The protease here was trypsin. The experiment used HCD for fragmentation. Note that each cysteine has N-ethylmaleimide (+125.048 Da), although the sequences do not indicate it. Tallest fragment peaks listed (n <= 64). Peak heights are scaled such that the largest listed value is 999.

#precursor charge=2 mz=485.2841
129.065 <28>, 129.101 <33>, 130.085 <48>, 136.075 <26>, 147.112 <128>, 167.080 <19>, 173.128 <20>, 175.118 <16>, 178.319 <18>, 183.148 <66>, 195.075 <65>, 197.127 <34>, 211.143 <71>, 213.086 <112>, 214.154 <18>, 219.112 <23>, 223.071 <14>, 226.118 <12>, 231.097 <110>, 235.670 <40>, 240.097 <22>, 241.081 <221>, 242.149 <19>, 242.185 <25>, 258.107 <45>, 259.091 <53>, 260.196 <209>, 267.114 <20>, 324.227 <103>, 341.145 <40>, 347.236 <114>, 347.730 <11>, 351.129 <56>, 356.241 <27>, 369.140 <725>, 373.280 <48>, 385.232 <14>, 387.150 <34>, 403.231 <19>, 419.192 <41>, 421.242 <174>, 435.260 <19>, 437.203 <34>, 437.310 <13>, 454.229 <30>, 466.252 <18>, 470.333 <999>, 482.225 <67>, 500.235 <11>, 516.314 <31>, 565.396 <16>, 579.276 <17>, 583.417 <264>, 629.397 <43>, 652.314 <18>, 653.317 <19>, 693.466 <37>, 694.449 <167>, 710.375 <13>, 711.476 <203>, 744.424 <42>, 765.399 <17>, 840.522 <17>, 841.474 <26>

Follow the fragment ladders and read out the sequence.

The neutral mass of the precursor (m/z 485.2841, 2+) is 968.554 Da.

From the C-terminus, the y series, with water plus one proton (19.018) as its origin:
y1 147.112: +128.094 = K
y2 260.196: +113.084 = L/I
y3 373.280: +113.084 = L/I
y4 470.333: +97.053 = P
y5 583.417: +113.084 = L/I
y6 711.476: +128.059 = Q
y7 840.522: +129.046 = E
Final y -> MH+: 129.04 = E

The b ions, taken from the N-terminus, build up from a proton (1.007):
b2 259.091: +258.084 = tentatively E + E
b3 387.150: +128.059 = Q
b4 500.235: +113.085 = L/I
b6 710.375: +210.140 = perhaps L/I + P (order unknown)
MH+ less water exceeds the last b ion by 241.18, corresponding to perhaps K + L/I (order unknown)

Assigned peptide EEQLPILK, theoretical mass 968.554 Da. These steps cannot tell L from I.

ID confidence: almost certain, 99%
Ions assigned: 470.333 [y_4]; 369.140 [b_3-H2O]; 583.417 [y_5]; 241.081 [b_2-H2O]; 260.196 [y_2]; 711.476 [y_6]; 694.449 [y_6-NH3]; 147.112 [y_1]; 231.097 [a_2]; 324.227 [LPI internal]; 211.143 [LP internal]; 482.225 [b_4-H2O]; 183.148 [LP-CO internal]; 259.091 [b_2]; 130.085 [y_1-NH3]; 373.280 [y_3]; 258.107 [EQ internal]; 235.670 [y_4^2+]; 387.150 [b_3]; 129.101 [y_1-H2O]; 356.241 [y_6^2+]; 242.185 [y_2-H2O]; 240.097 [EQ-H2O internal]; 242.149 [QL internal]; 214.154 [QL-CO internal]; 579.276 [b_5-H2O]; 840.522 [y_7]; 437.310 [LPIL internal]; 710.375 [b_6]; 347.730 [y_6-NH3^2+]; 500.235 [b_4]